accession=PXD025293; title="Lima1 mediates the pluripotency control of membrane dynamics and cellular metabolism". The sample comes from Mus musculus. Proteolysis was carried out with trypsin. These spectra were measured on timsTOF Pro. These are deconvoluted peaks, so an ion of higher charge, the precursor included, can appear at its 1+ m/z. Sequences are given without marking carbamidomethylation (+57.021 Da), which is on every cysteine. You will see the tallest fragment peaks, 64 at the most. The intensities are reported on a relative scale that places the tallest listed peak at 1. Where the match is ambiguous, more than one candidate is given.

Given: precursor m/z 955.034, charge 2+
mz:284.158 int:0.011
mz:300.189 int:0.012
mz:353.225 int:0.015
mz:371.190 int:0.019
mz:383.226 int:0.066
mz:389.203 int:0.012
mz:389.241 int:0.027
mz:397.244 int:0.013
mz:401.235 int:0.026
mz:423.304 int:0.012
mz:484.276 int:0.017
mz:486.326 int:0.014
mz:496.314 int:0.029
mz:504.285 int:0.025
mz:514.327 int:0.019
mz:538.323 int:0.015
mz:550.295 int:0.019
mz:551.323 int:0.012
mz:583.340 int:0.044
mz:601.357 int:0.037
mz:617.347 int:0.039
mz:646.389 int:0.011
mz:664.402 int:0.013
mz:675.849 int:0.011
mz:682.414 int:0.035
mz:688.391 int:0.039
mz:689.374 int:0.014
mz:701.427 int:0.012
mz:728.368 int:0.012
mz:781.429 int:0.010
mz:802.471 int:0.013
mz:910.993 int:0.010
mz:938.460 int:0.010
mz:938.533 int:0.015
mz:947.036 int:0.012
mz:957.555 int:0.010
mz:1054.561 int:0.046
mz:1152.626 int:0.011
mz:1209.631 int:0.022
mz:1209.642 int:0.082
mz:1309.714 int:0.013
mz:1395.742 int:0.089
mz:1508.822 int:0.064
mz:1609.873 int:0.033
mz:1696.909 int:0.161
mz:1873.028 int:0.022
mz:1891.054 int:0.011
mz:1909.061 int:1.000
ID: VISTLSVGVDHLALDEIK (near certain)
Calculated monoisotopic mass: 1908.0568 Da
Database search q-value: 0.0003
Source protein: Glyoxylate reductase/hydroxypyruvate reductase (Grhpr, Q91Z53)
Observed mass: 1908.053 Da
Residues whose order the peaks leave open: V1-I2, V9-D10, H11-L12, L14-D15, E16-K18
Assignments: 389.241 (y3+), 617.347 (y5+), 688.391 (y6+), 938.533 (y8+), 1152.626 (y10+), 1209.642 (y11+), 1395.742 (y13+), 1508.822 (y14+), 1609.873 (y15+), 1696.909 (y16+), 300.189 (b3+), 401.235 (b4+), 514.327 (b5+), 601.357 (b6+), 689.374 (y13-H2O++), 383.226 (b4-H2O+), 496.314 (b5-H2O+), 583.340 (b6-H2O+), 682.414 (b7-H2O+), 486.326 (a5+), 1909.061 (precursor+), 371.190 (VGVD internal), 389.203 (STLS internal)